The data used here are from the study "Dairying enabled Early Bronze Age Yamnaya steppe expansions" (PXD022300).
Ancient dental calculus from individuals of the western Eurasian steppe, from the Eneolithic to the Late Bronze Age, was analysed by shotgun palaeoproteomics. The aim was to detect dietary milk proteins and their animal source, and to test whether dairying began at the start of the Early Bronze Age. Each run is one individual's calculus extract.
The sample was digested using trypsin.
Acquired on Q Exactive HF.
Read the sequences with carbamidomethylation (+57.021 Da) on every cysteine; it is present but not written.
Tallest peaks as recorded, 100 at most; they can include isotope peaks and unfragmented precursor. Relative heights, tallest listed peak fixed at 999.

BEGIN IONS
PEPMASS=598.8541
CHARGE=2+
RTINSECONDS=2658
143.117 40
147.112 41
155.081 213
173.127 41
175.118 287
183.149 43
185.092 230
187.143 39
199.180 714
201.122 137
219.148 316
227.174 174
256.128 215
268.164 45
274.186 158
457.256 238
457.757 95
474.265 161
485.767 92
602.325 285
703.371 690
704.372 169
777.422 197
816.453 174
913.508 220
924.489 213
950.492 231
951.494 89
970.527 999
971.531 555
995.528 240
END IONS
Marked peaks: 155.08: int. GP; 175.12: y1; 199.18: a2; 227.17: b2; 268.16: int. LGP; 274.19: y2; 457.26: y8²⁺; 457.76: y8²⁺+i; 474.27: y4; 485.77: y9²⁺; 602.33: y5; 703.37: y6; 704.37: y6+i; 816.45: y7; 913.51: y8; 970.53: y9; 971.53: y9+i
Candidate peptides:
#1 LLGPLTQAEVR (prob. 0.99)
PTMs: none
Mass error: +1.0 ppm
Matched intensity: 72%
Bonds covered: 8 of 10
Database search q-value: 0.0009
Precursor neutral mass: 1195.694 Da
Order taken from the database: A8-E9